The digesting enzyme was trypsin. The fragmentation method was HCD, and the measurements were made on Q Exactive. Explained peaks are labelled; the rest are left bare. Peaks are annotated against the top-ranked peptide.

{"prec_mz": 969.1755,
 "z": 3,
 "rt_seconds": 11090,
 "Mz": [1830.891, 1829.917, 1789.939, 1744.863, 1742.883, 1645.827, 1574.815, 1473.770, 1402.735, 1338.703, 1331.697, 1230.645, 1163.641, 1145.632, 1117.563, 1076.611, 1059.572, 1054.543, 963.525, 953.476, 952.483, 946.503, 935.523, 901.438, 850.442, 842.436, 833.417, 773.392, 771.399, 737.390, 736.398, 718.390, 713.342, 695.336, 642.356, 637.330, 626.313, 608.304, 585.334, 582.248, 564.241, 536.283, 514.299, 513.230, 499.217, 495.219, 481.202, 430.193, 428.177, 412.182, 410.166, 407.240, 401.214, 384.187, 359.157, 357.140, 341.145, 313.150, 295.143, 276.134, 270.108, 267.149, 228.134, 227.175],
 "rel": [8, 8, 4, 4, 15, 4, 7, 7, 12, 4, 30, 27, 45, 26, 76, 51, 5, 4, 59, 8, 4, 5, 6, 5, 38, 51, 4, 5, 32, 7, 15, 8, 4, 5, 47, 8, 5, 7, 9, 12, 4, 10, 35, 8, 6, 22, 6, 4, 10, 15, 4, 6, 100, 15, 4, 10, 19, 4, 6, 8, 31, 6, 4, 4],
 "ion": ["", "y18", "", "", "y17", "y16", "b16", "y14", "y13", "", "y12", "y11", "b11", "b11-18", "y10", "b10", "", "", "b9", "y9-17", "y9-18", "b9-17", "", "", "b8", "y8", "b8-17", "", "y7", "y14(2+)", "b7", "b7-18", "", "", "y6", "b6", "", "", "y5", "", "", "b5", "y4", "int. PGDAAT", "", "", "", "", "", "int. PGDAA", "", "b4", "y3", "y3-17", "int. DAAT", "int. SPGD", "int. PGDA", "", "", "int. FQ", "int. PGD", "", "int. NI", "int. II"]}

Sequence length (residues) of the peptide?
It has 28 residues.

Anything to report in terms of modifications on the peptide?
No modification to report.

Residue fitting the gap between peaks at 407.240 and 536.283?
Gap 129.043: glutamate (E), residue mass 129.043.

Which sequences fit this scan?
{"LGVHETVNIISPGDAATLFQAEGALPER": "99%"}